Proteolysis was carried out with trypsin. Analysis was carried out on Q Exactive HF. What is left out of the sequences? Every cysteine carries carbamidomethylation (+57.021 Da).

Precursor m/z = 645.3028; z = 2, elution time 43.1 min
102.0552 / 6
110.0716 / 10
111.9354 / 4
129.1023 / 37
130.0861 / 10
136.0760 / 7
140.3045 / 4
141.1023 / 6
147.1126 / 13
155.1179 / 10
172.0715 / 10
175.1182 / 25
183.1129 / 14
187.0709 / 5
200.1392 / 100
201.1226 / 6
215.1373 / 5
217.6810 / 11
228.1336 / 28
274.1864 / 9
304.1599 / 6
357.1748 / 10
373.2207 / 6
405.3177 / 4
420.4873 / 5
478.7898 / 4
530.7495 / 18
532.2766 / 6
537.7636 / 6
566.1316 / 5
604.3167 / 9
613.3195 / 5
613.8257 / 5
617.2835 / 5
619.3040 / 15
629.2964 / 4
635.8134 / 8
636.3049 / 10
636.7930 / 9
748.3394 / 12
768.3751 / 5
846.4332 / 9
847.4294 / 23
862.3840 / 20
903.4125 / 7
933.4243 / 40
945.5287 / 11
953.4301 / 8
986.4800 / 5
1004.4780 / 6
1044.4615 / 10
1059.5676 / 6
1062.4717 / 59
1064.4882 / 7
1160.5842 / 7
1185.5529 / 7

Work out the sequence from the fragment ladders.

The neutral mass is 1288.591 Da for the 2+ precursor at m/z 645.3028.

y series, C-terminal residue first, counted from water plus a proton (19.018):
y1 175.1182: +156.1004 = R
y2 274.1864: +99.0682 = V
y4 532.2766: +258.0902 = tentatively E + E
y5 619.3040: +87.0274 = S
y6 748.3394: +129.0354 = E
y7 862.3840: +114.0446 = N
y8 933.4243: +71.0403 = A
y9 1062.4717: +129.0474 = E
From the last y ion to the whole peptide (MH+): 227.13 = maybe A + R, or L/I + N, or Q + V; order not shown

b ions, from the N-terminus, starting at a proton (1.007):
b2 228.1336: +227.1263 = maybe A + R, or L/I + N, or Q + V; order not shown
b3 357.1748: +129.0412 = E

Sequence with mass gaps: [227.1263 Da]EANES[258.0902 Da]VR.

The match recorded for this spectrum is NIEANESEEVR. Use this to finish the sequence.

227.1263 = NI (calculated 227.127)
258.0902 = EE (calculated 258.085)
Peptide mass: 1288.590 Da (calculated).

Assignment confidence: almost certain
Fragment annotation: {"175.1182": "y1", "274.1864": "y2", "532.2766": "y4", "619.3040": "y5", "748.3394": "y6", "862.3840": "y7", "933.4243": "y8", "1062.4717": "y9", "228.1336": "b2", "357.1748": "b3", "1044.4615": "y9-H2O", "200.1392": "a2", "636.3049": "p-H2O(2+)", "636.7930": "p-NH3(2+)", "102.0552": "imm. E"}